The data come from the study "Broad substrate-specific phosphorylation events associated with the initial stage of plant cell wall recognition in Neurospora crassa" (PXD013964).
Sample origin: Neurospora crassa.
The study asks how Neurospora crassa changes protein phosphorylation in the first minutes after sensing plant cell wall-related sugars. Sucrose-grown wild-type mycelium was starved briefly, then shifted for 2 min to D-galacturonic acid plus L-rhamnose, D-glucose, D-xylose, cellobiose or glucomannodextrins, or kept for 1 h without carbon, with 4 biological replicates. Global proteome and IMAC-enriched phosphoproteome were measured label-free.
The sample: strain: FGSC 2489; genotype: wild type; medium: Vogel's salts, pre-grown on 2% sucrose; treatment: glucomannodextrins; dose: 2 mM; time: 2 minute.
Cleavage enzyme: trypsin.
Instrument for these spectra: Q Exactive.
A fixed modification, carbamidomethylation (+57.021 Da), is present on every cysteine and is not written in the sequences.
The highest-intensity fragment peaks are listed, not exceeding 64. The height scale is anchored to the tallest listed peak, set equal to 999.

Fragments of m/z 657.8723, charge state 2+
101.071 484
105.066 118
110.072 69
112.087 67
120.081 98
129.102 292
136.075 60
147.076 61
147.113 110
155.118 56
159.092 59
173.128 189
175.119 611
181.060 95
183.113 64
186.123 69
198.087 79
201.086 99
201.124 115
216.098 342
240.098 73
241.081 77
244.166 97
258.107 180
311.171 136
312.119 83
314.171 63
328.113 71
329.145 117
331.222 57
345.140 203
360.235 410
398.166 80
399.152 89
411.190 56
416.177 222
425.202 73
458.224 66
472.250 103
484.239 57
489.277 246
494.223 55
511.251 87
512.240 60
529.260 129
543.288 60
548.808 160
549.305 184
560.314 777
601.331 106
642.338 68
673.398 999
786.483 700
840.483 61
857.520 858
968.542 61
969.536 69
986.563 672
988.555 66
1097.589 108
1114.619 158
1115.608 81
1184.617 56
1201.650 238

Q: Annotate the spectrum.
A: y1 +R = 175.119; y3 +GK = 360.235; y4 +E = 489.277; y5 +A = 560.314; y6 +L = 673.398; y7 +L = 786.483; y8 +A = 857.520; y9 +E = 986.563; y10 +Q = 1114.619; y11 +S = 1201.650; y11++ = 601.331; b2 +IS = 201.124; b4 +QE = 458.224; b5 +A = 529.260; y4-NH3 = 472.250; y5-NH3 = 543.288; y9-H2O = 968.542; y9-NH3 = 969.536; y10-NH3 = 1097.589; y10-H2O++ = 548.808; y10-NH3++ = 549.305; y11-NH3 = 1184.617; b2-H2O = 183.113; b3-H2O = 311.171; b5-H2O = 511.251; b5-NH3 = 512.240; a2 = 173.128; int(GK) = 186.123; int(SQ-H2O) = 198.087; int(EA) = 201.086; int(SQ) = 216.098; int(QE-H2O) = 240.098; int(QE) = 258.107; int(EAL) = 314.171; int(QEA) = 329.145; int(SQE) = 345.140; int(SQEA) = 416.177; imm(Q) = 101.071; imm(R-NH3) = 112.087

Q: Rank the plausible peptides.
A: {"ISQEALLAEGKR": "99%"}

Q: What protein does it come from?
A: 5-methyltetrahydropteroyltriglutamate--homocysteine S-methyltransferase (met-8, Q1K5P6), residues 30 to 41.

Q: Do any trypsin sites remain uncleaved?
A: Uncut after K11; total 1.

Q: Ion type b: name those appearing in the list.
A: b2, b4 and b5.